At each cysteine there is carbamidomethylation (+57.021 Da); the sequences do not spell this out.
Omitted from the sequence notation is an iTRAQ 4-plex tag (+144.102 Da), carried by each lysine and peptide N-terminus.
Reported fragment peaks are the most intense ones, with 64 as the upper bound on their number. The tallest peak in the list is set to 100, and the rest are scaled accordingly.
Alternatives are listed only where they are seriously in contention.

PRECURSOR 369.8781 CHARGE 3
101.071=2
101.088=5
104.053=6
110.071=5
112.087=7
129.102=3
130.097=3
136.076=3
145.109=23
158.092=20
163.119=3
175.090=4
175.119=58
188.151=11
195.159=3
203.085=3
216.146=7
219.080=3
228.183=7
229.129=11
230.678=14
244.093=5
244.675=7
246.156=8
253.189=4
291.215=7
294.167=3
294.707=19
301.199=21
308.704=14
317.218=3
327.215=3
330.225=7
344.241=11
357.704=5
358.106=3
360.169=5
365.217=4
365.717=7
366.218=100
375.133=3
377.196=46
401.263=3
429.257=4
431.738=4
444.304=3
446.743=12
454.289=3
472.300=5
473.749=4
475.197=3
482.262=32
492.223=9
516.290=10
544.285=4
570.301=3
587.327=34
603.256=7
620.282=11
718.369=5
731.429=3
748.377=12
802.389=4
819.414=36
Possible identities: {"AKQDMAR": 0.99}
Monoisotopic mass: 1106.6110 Da
Precursor mass error: +1.3 ppm
Intensity explained: 59%
Cleavages seen: 6 of 6
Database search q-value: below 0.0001
Peak identities: [(175.119, "y1+"), (246.156, "y2+"), (377.196, "y3+"), (492.223, "y4+"), (620.282, "y5+"), (446.743, "y6++"), (216.146, "b1+"), (244.675, "b2++"), (308.704, "b3++"), (731.429, "b4+"), (366.218, "b4++"), (431.738, "b5++"), (158.092, "y1-NH3+"), (229.129, "y2-NH3+"), (360.169, "y3-NH3+"), (475.197, "y4-NH3+"), (603.256, "y5-NH3+"), (357.704, "b4-NH3++"), (188.151, "a1+"), (175.090, "internal-MA-CO"), (203.085, "internal-MA"), (244.093, "internal-QD"), (375.133, "internal-QDM"), (401.263, "internal-KQ"), (516.290, "internal-KQD"), (101.071, "imm Q"), (104.053, "imm M"), (112.087, "imm R-NH3"), (145.109, "cleaved tag")]

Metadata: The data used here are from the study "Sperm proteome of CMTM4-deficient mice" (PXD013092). The origin of the sample is Mus musculus. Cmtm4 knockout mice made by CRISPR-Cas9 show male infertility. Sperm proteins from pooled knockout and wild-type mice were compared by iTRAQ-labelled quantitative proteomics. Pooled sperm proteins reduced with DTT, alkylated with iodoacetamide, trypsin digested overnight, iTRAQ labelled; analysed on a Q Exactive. Digestion enzyme: trypsin. Analysis was carried out on Q Exactive.